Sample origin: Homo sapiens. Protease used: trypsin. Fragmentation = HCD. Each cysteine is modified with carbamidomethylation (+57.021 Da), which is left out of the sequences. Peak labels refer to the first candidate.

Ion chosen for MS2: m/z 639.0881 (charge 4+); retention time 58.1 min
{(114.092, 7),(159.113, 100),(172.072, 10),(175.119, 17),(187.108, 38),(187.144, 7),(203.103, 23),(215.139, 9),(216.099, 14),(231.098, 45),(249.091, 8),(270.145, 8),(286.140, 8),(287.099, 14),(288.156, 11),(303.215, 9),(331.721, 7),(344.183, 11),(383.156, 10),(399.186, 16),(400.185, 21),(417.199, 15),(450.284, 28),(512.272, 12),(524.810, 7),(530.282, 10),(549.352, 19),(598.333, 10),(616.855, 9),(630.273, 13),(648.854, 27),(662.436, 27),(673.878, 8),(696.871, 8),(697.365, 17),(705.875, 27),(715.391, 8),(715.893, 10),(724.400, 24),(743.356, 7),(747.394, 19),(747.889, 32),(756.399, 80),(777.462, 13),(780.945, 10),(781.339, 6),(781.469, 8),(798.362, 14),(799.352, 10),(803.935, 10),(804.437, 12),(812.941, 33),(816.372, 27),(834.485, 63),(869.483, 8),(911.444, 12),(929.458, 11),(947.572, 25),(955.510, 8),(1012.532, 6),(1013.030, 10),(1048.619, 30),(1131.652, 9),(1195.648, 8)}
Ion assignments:
175.119 → y1
303.215 → y2
450.284 → y3
549.352 → y4
662.436 → y5
331.721 → y5++
777.462 → y6
834.485 → y7
947.572 → y8
1048.619 → y9
524.810 → y9++
1195.648 → y10
598.333 → y10++
648.854 → y11++
705.875 → y12++
756.399 → y13++
812.941 → y14++
869.483 → y15++
955.510 → y17++
1012.532 → y18++
187.108 → b2
288.156 → b3
417.199 → b4
530.282 → b5
816.372 → b8
929.458 → b9
1131.652 → y10-CH4SO
616.855 → y11-CH4SO++
673.878 → y12-CH4SO++
696.871 → y12-H2O++
697.365 → y12-NH3++
724.400 → y13-CH4SO++
747.394 → y13-H2O++
747.889 → y13-NH3++
780.945 → y14-CH4SO++
803.935 → y14-H2O++
270.145 → b3-H2O
399.186 → b4-H2O
512.272 → b5-H2O
798.362 → b8-H2O
799.352 → b8-NH3
911.444 → b9-H2O
159.113 → a2
172.072 → int. NG
187.144 → int. IT-CO
203.103 → int. TE-CO
215.139 → int. IT
216.099 → int. TN
231.098 → int. TE
249.091 → int. TM(ox)
286.140 → int. GDI
287.099 → int. NGD
344.183 → int. TEL
400.185 → int. LNGD
804.437 → y14-H2O++ isotope
1013.030 → y18++ isotope
Rank 1: SVTELNGDIITNTM(ox)TLGDIVFKR
Assignment confidence: high
Chemical formula: C110H185N29O38S
Calculated mass: 2552.3156 Da
Explained intensity: 94%
From protein: Fatty acid-binding protein, liver (FABP1, P07148)
Residues: 100-122